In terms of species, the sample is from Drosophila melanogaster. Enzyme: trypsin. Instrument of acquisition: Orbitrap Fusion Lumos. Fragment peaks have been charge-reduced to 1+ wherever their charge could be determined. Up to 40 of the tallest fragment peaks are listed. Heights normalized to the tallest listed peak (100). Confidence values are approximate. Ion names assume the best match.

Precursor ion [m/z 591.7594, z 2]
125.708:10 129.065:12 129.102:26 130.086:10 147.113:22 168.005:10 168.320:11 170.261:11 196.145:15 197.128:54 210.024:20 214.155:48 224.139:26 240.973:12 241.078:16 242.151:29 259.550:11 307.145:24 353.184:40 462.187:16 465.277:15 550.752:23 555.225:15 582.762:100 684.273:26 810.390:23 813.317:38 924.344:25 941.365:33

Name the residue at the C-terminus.
K, lysine.

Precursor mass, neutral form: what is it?
It comes to 1181.504 Da, via (m/z − 1.00728) × 2.

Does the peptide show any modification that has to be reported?
Reportable modification: yes; oxidation on M7 and carbamidomethylation on C8.

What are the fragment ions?
precursor-H2O(2+) (582.76), a2 (214.16), b3-NH3 (353.18), y6 (813.32), y7 (941.37), b2 (242.15), y5 (684.27), y1-H2O (129.10), b2-H2O (224.14), y7-NH3 (924.34), y2 (307.15), y1 (147.11), y7-H2O(2+) (462.19), y4 (555.23), y1-NH3 (130.09)

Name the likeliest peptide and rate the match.
QLQEETM(ox)C(cam)K (prob. 99%)

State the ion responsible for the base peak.
Ion precursor-H2O(2+) is the peak at m/z 582.762: the whole peptide after loss of water.